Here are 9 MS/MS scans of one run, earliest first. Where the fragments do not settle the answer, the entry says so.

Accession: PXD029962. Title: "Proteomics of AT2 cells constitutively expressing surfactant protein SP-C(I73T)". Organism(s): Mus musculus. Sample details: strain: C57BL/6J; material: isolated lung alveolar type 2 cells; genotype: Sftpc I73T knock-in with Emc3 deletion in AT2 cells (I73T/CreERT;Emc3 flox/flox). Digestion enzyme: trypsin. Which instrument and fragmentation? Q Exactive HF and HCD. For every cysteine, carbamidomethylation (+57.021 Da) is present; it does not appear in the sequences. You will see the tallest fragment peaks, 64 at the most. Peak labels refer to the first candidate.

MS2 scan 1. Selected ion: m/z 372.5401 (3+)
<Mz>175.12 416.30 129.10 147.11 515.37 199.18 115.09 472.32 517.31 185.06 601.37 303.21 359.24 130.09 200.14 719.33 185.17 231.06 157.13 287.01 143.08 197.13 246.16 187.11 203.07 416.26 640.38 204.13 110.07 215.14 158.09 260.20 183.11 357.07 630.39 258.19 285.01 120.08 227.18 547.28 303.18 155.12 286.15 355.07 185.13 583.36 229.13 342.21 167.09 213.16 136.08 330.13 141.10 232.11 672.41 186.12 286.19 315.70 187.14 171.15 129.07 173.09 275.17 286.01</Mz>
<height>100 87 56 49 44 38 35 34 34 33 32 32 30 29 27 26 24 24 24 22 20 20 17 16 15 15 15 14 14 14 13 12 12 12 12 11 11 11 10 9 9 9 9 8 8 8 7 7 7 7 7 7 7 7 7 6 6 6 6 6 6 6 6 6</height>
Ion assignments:
- 175.12: y1
- 547.28: y4
- 719.33: y6
- 213.16: b2
- 158.09: y1-17
- 185.17: a2
Peptide call: VLAIGDEKDR
Match probability: 0.65
Next best: none

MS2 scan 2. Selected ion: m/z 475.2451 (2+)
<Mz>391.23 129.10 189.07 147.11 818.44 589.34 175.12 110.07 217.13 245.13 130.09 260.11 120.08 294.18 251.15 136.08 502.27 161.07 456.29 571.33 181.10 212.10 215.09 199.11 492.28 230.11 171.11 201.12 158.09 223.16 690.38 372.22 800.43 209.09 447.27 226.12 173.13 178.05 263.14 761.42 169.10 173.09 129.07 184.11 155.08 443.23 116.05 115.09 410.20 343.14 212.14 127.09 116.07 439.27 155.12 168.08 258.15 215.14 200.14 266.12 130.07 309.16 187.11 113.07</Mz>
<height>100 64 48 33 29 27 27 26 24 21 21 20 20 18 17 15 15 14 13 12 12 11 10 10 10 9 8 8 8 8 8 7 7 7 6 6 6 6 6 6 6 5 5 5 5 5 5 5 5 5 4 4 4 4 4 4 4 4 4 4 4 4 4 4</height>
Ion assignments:
- 147.11: y1
- 294.18: y2
- 391.23: y3
- 492.28: y4
- 589.34: y5
- 690.38: y6
- 761.42: y7
- 818.44: y8
- 189.07: b2
- 260.11: b3
- 129.10: y1-18
- 130.09: y1-17
- 571.33: y5-18
- 800.43: y8-18
- 343.14: b4-18
- 161.07: a2
- 129.07: internal GA
- 155.08: internal AT-18
- 171.11: internal TP-28
- 173.09: internal AT
- 181.10: internal TP-18
- 199.11: internal TP
- 212.10: internal GAT-18
- 217.13: internal PF-28
- 230.11: internal GAT
- 245.13: internal PF
- 443.23: internal PTPF
- 120.08: imm(F)
Peptide call: MGATPTPFK
Match probability: 0.99
Next best: none

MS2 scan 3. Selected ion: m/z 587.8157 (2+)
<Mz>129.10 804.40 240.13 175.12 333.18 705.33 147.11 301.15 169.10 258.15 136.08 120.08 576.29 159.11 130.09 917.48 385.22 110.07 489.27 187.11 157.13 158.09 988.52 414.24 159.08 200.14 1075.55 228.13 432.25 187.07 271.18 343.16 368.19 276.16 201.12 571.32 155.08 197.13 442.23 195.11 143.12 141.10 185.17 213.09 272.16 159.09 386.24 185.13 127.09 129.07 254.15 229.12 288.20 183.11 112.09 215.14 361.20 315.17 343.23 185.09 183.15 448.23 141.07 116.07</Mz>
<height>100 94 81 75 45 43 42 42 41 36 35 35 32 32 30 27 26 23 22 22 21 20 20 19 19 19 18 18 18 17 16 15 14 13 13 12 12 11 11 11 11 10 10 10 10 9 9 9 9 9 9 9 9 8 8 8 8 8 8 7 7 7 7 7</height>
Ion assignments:
- 175.12: y1
- 361.20: y2
- 448.23: y3
- 576.29: y4
- 705.33: y5
- 804.40: y6
- 917.48: y7
- 988.52: y8
- 1075.55: y9
- 187.11: b2
- 258.15: b3
- 158.09: y1-17
- 169.10: b2-18
- 240.13: b3-18
- 159.11: a2
- 141.07: internal SA-18
- 157.13: internal AI-28
- 159.08: internal SA
- 185.13: internal AI
- 201.12: internal VE-28
- 229.12: internal VE
- 254.15: internal SAI-18
- 272.16: internal SAI
- 112.09: imm(R-17)
- 159.09: imm(W)
Peptide call: VSAIVEQSWR
Match probability: 0.99
Next best: none

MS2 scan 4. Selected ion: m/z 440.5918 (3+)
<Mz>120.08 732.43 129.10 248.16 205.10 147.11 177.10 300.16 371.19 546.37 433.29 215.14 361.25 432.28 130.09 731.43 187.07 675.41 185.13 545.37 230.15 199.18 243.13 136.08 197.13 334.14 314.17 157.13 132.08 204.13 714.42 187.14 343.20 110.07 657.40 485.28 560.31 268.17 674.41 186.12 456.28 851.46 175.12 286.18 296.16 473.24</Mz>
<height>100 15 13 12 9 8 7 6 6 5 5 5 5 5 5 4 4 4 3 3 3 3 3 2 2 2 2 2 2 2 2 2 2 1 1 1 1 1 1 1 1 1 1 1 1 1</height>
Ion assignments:
- 147.11: y1
- 204.13: y2
- 560.31: y6
- 851.46: y8
- 129.10: y1-18
- 130.09: y1-17
- 186.12: y2-18
- 286.18: y3-17
- 343.20: y4-17
- 199.18: a2
- 136.08: imm(Y)
Peptide call: LIELYKEAGVGK
Match probability: 0.90
Next best: none
Looks chimeric with: FGELALTK, charge 2, m/z 439.75; its peaks: b2 205.10, y2 248.16, b3 334.14, y3 361.25, y4 432.28, y5 545.37, y6 674.41, y7 731.43

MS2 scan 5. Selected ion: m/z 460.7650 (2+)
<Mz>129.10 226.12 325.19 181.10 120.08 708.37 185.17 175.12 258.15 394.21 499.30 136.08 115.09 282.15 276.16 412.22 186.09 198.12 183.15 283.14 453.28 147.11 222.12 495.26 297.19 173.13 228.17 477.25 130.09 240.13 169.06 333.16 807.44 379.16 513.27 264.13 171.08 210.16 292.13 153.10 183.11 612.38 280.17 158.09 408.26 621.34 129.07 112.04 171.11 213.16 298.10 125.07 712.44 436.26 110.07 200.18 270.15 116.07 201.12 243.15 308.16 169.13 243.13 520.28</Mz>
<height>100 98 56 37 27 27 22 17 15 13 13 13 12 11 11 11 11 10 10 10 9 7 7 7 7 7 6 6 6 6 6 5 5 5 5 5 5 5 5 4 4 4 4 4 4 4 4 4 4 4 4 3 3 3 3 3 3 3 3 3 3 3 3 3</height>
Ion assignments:
- 175.12: y1
- 621.34: y5
- 708.37: y6
- 807.44: y7
- 213.16: b2
- 158.09: y1-17
- 185.17: a2
- 120.08: imm(F)
Peptide call: LVSGFLER
Match probability: 0.95
Next best: none

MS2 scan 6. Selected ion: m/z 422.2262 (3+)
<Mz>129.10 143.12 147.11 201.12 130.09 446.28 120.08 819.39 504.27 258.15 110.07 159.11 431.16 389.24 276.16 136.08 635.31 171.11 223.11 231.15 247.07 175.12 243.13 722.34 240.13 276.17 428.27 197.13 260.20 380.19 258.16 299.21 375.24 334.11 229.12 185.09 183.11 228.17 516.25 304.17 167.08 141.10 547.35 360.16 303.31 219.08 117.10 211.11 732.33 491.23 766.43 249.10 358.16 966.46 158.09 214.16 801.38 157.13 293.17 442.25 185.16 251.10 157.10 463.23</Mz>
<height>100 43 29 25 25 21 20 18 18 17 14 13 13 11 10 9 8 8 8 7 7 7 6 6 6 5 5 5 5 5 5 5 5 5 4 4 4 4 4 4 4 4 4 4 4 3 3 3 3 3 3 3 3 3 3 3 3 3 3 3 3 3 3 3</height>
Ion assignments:
- 147.11: y1
- 276.16: y2
- 389.24: y3
- 504.27: y4
- 635.31: y5
- 722.34: y6
- 819.39: y7
- 966.46: y8
- 171.11: b2
- 299.21: b3
- 446.28: b4
- 129.10: y1-18
- 130.09: y1-17
- 258.15: y2-18
- 801.38: y7-18
- 141.10: b3-18(2+)
- 428.27: b4-18
- 143.12: a2
- 157.10: internal PS-28
- 167.08: internal PS-18
- 185.09: internal PS
- 201.12: internal DL-28
- 219.08: internal SM
- 228.17: internal VK
- 229.12: internal DL
- 243.13: internal LE
- 247.07: internal MD
- 276.17: internal KF
- 334.11: internal SMD
- 358.16: internal DLE
- 360.16: internal MDL
- 375.24: internal VKF
- 431.16: internal PSMD
- 120.08: imm(F)
Peptide call: AVKFPSMDLEK
Match probability: 0.99
Next best: none

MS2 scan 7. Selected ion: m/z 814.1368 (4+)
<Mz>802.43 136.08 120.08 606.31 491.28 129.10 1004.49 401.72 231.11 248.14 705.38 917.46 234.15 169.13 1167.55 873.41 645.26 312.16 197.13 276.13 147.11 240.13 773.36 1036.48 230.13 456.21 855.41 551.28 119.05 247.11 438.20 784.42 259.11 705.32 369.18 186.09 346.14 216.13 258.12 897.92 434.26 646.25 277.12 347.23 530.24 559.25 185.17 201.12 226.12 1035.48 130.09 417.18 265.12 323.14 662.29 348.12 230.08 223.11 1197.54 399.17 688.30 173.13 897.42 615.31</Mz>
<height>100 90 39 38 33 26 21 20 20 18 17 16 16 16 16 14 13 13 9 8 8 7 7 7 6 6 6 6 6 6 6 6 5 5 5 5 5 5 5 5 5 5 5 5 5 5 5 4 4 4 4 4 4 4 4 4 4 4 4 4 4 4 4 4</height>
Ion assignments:
- 147.11: y1
- 234.15: y2
- 347.23: y3
- 434.26: y4
- 491.28: y5
- 606.31: y6
- 705.38: y7
- 802.43: y8
- 401.72: y8(2+)
- 917.46: y9
- 1004.49: y10
- 1167.55: y11
- 276.13: b2
- 1036.48: b28(3+)
- 129.10: y1-18
- 130.09: y1-17
- 216.13: y2-18
- 784.42: y8-18
- 258.12: b2-18
- 259.11: b2-17
- 346.14: b3-17
- 417.18: b4-17
- 530.24: b5-18
- 645.26: b6-18
- 646.25: b6-17
- 773.36: b7-18
- 873.41: b8-17
- 1035.48: b9-18
- 897.42: b16-17(2+)
- 248.14: a2
- 169.13: internal PV-28
- 173.13: internal TV-28
- 197.13: internal PV
- 201.12: internal TV
- 230.08: internal ND
- 247.11: internal YT-18
- 265.12: internal YT
- 277.12: internal FE
- 312.16: internal DPV
- 369.18: internal PVDG
- 456.21: internal PVDGS
- 120.08: imm(F)
- 136.08: imm(Y)
- 897.92: b16-17(2+) 13C
Peptide call: QFSANDKVYTVEKADNFEYSDPVDGSISK
Match probability: 0.90
Next best: none

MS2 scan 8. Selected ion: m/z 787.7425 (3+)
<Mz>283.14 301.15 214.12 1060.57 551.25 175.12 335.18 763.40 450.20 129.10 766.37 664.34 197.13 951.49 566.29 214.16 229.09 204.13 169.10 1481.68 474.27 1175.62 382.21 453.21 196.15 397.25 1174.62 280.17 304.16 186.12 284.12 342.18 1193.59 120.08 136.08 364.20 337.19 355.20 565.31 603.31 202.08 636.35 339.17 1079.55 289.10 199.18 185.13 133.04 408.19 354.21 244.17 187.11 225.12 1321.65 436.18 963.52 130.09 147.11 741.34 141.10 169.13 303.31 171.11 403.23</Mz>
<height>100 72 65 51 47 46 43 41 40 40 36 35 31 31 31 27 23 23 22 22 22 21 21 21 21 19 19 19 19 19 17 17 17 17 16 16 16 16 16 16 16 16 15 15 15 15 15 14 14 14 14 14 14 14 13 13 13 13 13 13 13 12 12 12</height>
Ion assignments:
- 175.12: y1
- 304.16: y2
- 403.23: y3
- 474.27: y4
- 603.31: y5
- 766.37: y6
- 951.49: y8
- 1079.55: y9
- 1193.59: y10
- 1321.65: y11
- 1481.68: y12
- 741.34: y12(2+)
- 225.12: b2-17
- 339.17: b3-17
- 453.21: b4-17
- 565.31: b5-18
- 566.29: b5-17
- 636.35: b6-18
- 214.16: a2
- 342.18: internal LNN
- 133.04: imm(C(cam))
- 136.08: imm(Y)
Peptide call: QLNNLALLCQNQGKYEAVER
Match probability: 0.99
Next best: none
Looks chimeric with: VNSVNPTVVLTDMGK, charge 2, m/z 787.42; its peaks: y1 147.11, y2 204.13, b2 214.12, b3 301.15, y3 335.18, y4 450.20, y5 551.25, y6 664.34, y7 763.40, y9 963.52, y10 1060.57, y11 1174.62

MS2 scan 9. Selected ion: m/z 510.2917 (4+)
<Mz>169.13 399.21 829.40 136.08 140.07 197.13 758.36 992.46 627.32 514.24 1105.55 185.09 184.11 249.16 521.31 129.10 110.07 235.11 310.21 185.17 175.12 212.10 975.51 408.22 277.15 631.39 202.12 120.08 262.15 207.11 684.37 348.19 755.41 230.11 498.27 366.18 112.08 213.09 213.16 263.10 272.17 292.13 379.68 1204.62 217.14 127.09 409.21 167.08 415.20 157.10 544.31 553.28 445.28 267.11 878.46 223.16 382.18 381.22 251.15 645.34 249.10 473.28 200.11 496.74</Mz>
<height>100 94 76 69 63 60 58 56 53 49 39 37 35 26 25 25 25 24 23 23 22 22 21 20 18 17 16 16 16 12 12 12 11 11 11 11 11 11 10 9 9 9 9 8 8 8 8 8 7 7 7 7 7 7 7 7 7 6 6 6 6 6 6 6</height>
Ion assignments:
- 175.12: y1
- 631.39: y5
- 878.46: y7
- 975.51: y8
- 213.16: b2
- 185.17: a2
- 110.07: imm(H)
- 120.08: imm(F)
Peptide call: IVVEHIIMKPSCPLFVR
Match probability: 0.90
Next best: none
Looks chimeric with: QTPVLYAMLDHSR, charge 3, m/z 510.93; its peaks: b2 230.11, y2 262.15, y3 399.21, y4 514.24, y5 627.32, y6 758.36, y7 829.40, y8 992.46, y9 1105.55, y10 1204.62